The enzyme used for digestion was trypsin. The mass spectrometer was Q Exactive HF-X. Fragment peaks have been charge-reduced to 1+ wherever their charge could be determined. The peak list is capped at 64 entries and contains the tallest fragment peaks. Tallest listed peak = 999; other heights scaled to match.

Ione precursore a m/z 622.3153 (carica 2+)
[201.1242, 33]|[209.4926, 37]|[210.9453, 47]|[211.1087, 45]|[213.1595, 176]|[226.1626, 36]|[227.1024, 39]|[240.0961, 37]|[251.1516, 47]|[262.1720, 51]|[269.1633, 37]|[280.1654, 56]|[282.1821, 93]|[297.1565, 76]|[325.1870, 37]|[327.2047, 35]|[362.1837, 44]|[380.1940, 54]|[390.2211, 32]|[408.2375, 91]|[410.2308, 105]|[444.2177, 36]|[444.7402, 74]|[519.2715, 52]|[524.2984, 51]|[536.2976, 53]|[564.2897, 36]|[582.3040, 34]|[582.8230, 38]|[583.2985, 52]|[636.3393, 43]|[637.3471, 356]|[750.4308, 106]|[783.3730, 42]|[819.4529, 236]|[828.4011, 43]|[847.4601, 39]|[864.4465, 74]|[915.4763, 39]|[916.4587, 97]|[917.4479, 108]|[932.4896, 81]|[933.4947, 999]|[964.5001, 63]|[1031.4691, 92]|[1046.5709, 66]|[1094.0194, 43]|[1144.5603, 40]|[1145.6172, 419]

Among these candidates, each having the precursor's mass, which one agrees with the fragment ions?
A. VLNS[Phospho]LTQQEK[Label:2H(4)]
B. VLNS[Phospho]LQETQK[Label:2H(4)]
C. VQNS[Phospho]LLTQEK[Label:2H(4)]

The answer is A, VLNS[Phospho]LTQQEK[Label:2H(4)].

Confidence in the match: very high, 99%
Labelled peaks:
- b(2), 213.1595
- y(2)-H2O, 262.1720
- b(3), 327.2047
- y(3), 408.2375
- y(7)-H3PO4^2, 410.2308
- y(4)-NH3, 519.2715
- y(4), 536.2976
- y(5), 637.3471
- y(6), 750.4308
- y(7)-H3PO4, 819.4529
- y(8)-H3PO4, 933.4947
- y(8), 1031.4691
- y(9)-H3PO4, 1046.5709
- y(9), 1144.5603